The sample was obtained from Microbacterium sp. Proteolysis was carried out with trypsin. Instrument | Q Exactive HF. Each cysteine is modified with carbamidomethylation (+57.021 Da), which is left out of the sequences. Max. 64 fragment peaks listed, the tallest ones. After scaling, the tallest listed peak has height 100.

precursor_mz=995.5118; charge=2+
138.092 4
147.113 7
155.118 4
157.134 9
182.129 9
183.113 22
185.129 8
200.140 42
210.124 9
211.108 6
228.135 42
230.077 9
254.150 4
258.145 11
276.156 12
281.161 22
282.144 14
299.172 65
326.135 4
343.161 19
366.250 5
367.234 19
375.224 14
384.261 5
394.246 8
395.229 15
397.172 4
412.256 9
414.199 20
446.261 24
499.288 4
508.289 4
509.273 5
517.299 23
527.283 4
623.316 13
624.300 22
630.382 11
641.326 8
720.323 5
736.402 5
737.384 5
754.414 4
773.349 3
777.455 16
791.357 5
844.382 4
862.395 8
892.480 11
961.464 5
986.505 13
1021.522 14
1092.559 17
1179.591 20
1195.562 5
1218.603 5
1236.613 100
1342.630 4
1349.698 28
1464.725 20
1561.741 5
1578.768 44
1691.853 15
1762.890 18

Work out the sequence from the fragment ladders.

The precursor is at m/z 995.5118, its charge is 2+, and its neutral mass is 1989.009 Da.

y series, read from the C-terminus, beginning at water plus a proton (19.018):
y1 147.113: +128.095 = K
y2 276.156: +129.043 = E
y3 375.224: +99.068 = V
y4 446.261: +71.037 = A
y5 517.299: +71.038 = A
y6 630.382: +113.083 = L/I
y7 777.455: +147.073 = F
y8 892.480: +115.025 = D
y9 1021.522: +129.042 = E
y10 1092.559: +71.037 = A
y11 1179.591: +87.032 = S
y12 1236.613: +57.022 = G
y13 1349.698: +113.085 = L/I
y14 1464.725: +115.027 = D
y15 1578.768: +114.043 = N
y16 1691.853: +113.085 = L/I
y17 1762.890: +71.037 = A
Gap between the last y ion and the whole peptide (MH+): 227.13 = a gap that could be A + R, or L/I + N, or Q + V

With a proton (1.007) as the starting point, the b ladder from the N-terminus reads:
b2 228.135: +227.128 = a gap that could be A + R, or L/I + N, or Q + V
b3 299.172: +71.037 = A
b4 412.256: +113.084 = L/I
b6 641.326: +229.070 = a gap that could be D + N
b7 754.414: +113.088 = L/I

Result: (227.128 Da)ALNDLGSAEDFLAAVEK, incomplete where a mass is shown. Read L as L or I.

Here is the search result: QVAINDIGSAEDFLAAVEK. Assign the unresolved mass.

227.128: QV, 227.127 by calculation
Its calculated mass is 1989.005 Da, and the precursor gives 1989.009.

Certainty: confident
Interpreted peaks: 147.113: y1, 276.156: y2, 375.224: y3, 446.261: y4, 517.299: y5, 630.382: y6, 777.455: y7, 892.480: y8, 1021.522: y9, 1092.559: y10, 1179.591: y11, 1236.613: y12, 1349.698: y13, 1464.725: y14, 1578.768: y15, 1691.853: y16, 1762.890: y17, 228.135: b2, 299.172: b3, 412.256: b4, 641.326: b6, 754.414: b7, 258.145: y2-H2O, 499.288: y5-H2O, 1218.603: y12-H2O, 1561.741: y15-NH3, 210.124: b2-H2O, 211.108: b2-NH3, 281.161: b3-H2O, 282.144: b3-NH3, 394.246: b4-H2O, 395.229: b4-NH3, 508.289: b5-H2O, 509.273: b5-NH3, 623.316: b6-H2O, 624.300: b6-NH3, 736.402: b7-H2O, 737.384: b7-NH3, 1195.562: b12-H2O, 1342.630: b13-H2O, 200.140: a2, 384.261: a4, 986.505: prec-H2O^2+, 157.134: int(AI-CO), 185.129: int(AI), 230.077: int(ND), 343.161: int(IND), 414.199: int(AIND)